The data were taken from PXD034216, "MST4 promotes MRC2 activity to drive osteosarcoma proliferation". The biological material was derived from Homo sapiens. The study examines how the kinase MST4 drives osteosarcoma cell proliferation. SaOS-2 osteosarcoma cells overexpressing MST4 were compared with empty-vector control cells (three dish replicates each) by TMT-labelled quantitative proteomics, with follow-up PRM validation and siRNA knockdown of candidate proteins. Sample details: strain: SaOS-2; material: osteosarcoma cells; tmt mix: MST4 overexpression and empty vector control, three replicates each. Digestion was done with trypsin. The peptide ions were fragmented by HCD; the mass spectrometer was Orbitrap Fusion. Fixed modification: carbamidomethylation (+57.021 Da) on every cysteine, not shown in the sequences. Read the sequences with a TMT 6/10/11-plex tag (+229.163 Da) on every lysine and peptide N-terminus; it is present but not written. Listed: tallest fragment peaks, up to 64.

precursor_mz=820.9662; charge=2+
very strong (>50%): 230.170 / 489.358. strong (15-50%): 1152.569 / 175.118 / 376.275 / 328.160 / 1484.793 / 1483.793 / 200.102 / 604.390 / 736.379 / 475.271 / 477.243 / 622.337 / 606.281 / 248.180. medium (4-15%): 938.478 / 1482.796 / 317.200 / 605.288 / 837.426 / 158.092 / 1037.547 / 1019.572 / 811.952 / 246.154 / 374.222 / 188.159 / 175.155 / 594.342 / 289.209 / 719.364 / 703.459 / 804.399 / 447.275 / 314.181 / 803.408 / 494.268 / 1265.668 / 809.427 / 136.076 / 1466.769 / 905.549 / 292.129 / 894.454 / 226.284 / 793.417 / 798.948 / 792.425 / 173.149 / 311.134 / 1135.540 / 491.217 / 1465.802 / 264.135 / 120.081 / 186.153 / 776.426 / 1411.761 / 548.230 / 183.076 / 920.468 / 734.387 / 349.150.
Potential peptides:
  SGTFNTTVDIK | 0.99
PTMs: only the fixed ones
Elemental formula: C67[13C]8H123N15[15N]2O23
Monoisotopic mass: 1639.9187 Da
Error: -0.5 ppm
Intensity explained: 52%
Cleavages seen: 10 of 10
Protein: Dynamin-like GTPase OPA1, mitochondrial (OPA1, O60313)
Precursor neutral mass: 1639.918 Da
Cleavage: one end was not made by the enzyme
Order not fixed by the main ion series: none
Labelled peaks:
230.170  whole tag
489.358  y2
1152.569  b9
376.275  y1
604.390  y3
736.379  b5
475.271  b3
622.337  b4
938.478  b7
317.200  b1
837.426  b6
1037.547  b8
811.952  p-H2O++
374.222  b2
594.342  a4
289.209  a1
719.364  b5-NH3
703.459  y4
447.275  a3
1265.668  b10
905.549  y6
1135.540  b9-NH3
120.081  immonium F
920.468  b7-H2O